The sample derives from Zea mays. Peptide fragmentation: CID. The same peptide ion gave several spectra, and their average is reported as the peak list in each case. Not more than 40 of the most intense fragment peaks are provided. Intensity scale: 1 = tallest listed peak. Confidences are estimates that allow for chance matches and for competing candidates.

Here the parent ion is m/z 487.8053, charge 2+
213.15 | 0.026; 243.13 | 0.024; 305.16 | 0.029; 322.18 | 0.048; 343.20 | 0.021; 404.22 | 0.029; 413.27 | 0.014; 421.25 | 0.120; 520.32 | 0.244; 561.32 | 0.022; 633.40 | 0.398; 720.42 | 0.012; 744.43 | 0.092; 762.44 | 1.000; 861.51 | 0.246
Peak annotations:
- y2+, 322.18
- y3+, 421.25
- y4+, 520.32
- y5+, 633.40
- y6+, 762.44
- y7+, 861.51
- b2+, 213.15
- y2-NH3+, 305.16
- y3-NH3+, 404.22
- y6-H2O+, 744.43
- EL internal, 243.13
Best match: LVELVVFR, 99%
PTMs: none; Chemical formula: C47H79N11O11